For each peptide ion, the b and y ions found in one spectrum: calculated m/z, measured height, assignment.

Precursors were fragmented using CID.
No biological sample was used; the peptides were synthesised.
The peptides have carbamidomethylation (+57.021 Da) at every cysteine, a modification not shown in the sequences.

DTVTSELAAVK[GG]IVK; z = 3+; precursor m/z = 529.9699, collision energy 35
217.082(9) (b2);246.181(2) (y2);316.150(2) (b3);359.265(2) (y3);386.258(3) (y6^2+);417.198(2) (b4);
421.777(2) (y7^2+);478.319(2) (y8^2+);504.230(4) (b5);542.840(2) (y9^2+);586.356(14) (y10^2+);601.403(5) (y4);
615.322(2) (b11^2+);636.880(93) (y11^2+);671.864(6) (b12^2+);686.414(100) (y12^2+);700.472(3) (y5);721.398(1) (b13^2+);
736.938(2) (y13^2+);771.509(3) (y6);842.546(1) (y7)

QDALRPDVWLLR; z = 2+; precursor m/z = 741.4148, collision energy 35
315.130(1) (b3);341.188(1) (b6^2+);527.811(1) (y8^2+);541.275(2) (b9^2+);584.315(5) (b5);587.366(3) (y4);
597.817(2) (b10^2+);619.872(100) (y10^2+);654.359(1) (b11^2+);677.385(2) (y11^2+);686.435(44) (y5);796.395(31) (b7);
801.462(1) (y6);895.463(3) (b8);898.515(21) (y7);1081.542(3) (b9);1194.627(3) (b10);1307.711(6) (b11)

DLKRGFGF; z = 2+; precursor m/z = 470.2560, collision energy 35
166.086(4) (y1);223.108(3) (y2);229.118(2) (b2);356.200(17) (y6^2+);370.176(1) (y3);387.716(3) (b7^2+);
412.742(100) (y7^2+);513.314(2) (b4);583.299(7) (y5);711.394(11) (y6);717.404(3) (b6);774.426(3) (b7)

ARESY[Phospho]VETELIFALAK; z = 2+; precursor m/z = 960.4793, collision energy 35
331.234(11) (y3);357.188(15) (b3);402.271(29) (y4);444.220(5) (b4);503.303(7) (y9^2+);508.708(7) (b8^2+);
549.340(52) (y5);573.229(23) (b9^2+);617.358(11) (y11^2+);629.771(58) (b10^2+);662.424(23) (y6);686.313(19) (b11^2+);
687.250(21) (b5);738.873(39) (y12^2+);759.847(41) (b12^2+);775.508(28) (y7);782.389(13) (y13^2+);786.318(53) (b6);
795.366(77) (b13^2+);851.908(16) (b14^2+);887.427(57) (b15^2+);904.550(100) (y8);915.361(78) (b7);924.961(31) (y15^2+);
1005.598(43) (y9);1016.408(16) (b8);1134.641(33) (y10);1145.451(49) (b9);1233.709(20) (y11);1258.535(75) (b10);
1371.619(92) (b11);1476.739(6) (y12);1518.688(35) (b12);1563.771(29) (y13);1589.725(71) (b13);1692.813(4) (y14);
1702.809(48) (b14);1773.846(37) (b15)